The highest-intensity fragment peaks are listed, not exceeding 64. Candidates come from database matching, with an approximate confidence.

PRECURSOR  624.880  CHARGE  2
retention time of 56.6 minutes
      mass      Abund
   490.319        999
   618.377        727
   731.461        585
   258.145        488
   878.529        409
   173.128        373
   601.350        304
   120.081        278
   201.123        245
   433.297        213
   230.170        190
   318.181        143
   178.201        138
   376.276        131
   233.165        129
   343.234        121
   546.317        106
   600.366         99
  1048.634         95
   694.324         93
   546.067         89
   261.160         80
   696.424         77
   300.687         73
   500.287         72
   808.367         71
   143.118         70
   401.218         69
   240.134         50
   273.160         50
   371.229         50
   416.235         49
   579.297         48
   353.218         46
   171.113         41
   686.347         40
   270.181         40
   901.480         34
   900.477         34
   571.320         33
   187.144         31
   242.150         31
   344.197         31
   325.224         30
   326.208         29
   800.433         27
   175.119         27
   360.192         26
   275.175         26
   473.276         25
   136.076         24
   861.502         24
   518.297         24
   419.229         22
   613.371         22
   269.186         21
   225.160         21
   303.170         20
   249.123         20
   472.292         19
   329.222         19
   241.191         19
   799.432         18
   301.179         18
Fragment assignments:
120.081 imm. F
143.118 int(GL-CO)
171.113 int(GL)
173.128 a2
201.123 b2
230.170 intact tag
233.165 int(LF-CO)
240.134 b3-H2O
242.150 int(LQ)
258.145 b3
261.160 int(LF)
270.181 int(VGL)
318.181 int(GLF)
343.234 a4
353.218 b4-H2O
371.229 b4
376.276 y1
433.297 y2
490.319 y3
500.287 b5-H2O
518.297 b5
600.366 y4-H2O
601.350 y4-NH3
613.371 b6-H2O
618.377 y4
731.461 y5
799.432 b8-NH3
861.502 y6-NH3
878.529 y6
1048.634 y8
Assignment: TVGLFLQGGK[TMT6plex]
Estimated confidence: almost certain
Monoisotopic mass: 1247.7441 Da; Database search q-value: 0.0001; Source protein: Glycerol-3-phosphate dehydrogenase, mitochondrial (Gpd2, Q64521); Order not fixed by the main ion series: T1-V2

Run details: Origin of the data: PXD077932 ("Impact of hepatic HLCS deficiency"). Sample species: Mus musculus. The sample: run type: fraction series; material: liver; genotype: Hlcs floxed; time: 24 h fasted; tmt mix: eGFP-injected control and iCre-injected Hlcs liver knockout; fraction: 7. Digestion enzyme: trypsin. The peptide ions were fragmented by HCD; the mass spectrometer was Orbitrap Fusion Lumos.